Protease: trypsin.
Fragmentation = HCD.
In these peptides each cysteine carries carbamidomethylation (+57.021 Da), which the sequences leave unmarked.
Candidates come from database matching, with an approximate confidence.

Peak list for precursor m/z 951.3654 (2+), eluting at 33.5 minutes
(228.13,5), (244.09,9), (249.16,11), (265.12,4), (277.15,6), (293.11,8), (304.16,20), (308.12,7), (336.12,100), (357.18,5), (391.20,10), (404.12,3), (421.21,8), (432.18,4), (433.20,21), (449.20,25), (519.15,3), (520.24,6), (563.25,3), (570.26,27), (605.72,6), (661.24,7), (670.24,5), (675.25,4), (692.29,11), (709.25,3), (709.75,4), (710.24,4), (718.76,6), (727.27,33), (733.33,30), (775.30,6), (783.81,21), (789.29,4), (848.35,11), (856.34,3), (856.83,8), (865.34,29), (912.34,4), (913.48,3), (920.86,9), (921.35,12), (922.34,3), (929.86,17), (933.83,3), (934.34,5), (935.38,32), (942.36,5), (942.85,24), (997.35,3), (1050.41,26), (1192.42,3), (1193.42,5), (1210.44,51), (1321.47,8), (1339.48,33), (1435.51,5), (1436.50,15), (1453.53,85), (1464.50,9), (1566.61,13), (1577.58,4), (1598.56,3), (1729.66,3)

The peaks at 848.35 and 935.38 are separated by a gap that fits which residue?
A gap of 87.03 fits serine (S), residue mass 87.03.

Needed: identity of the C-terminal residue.
R = arginine.

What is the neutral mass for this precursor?
1900.716 Da = 2 × (m/z − 1.00728).

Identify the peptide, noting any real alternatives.
[Carbamyl]-EYINECDSDYHEER (almost certain, 99%)

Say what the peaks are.
internal IN	228.13
internal NE	244.09
internal YI-CO	249.16
internal YI	277.15
y2	304.16
a2	308.12
b2	336.12
internal INE	357.18
internal YIN	391.20
internal NEC	404.12
a3	421.21
y3	433.20
b3	449.20
internal NECD	519.15
internal YINE	520.24
b4	563.25
y4	570.26
y9^2	605.72
y10-H2O^2	661.24
y10^2	670.24
b5	692.29
y11-NH3^2	718.76
y11^2	727.27
y5	733.33
y12-NH3^2	775.30
y12^2	783.81
y6	848.35
y13-H2O^2	856.34
y13-NH3^2	856.83
y13^2	865.34
y7	935.38
prec-H2O^2	942.36
prec-NH3^2	942.85
y8	1050.41
y9-H2O	1192.42
y9-NH3	1193.42
y9	1210.44
y10-H2O	1321.47
y10	1339.48
y11-H2O	1435.51
y11-NH3	1436.50
y11	1453.53
y12	1566.61
b12	1598.56

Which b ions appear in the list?
b2, b3, b4, b5 and b12.